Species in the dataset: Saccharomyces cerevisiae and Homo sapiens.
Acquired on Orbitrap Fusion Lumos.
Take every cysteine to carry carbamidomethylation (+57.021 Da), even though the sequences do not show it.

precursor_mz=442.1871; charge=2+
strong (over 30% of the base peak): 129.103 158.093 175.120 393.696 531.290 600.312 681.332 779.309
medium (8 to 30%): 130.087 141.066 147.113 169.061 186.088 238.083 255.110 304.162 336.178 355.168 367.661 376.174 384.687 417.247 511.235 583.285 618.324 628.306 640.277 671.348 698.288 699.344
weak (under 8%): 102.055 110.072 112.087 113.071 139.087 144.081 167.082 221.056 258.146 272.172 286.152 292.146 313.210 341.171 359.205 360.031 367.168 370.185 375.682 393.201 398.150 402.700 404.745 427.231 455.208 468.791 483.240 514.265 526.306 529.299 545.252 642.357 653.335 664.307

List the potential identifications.
- NAS(ph)NLER (0.99)

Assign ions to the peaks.
175.120,y1
304.162,y2
417.247,y3
531.290,y4
698.288,y5
186.088,b2
286.152,y2-H2O
514.265,y4-NH3
600.312,y5-H3PO4
671.348,y6-H3PO4
336.178,y6-H3PO4++
169.061,b2-NH3
255.110,b3-H3PO4
158.093,a2
393.201,parent-H3PO4++
102.055,immonium E
112.087,immonium R-NH3

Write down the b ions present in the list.
b2.

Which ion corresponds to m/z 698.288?
mz=698.288; ion=y5; description=the last 5 residues (SNLER), charge 1+

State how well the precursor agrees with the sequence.
m/z calculated: 442.1871. Resulting error: 0.0 ppm.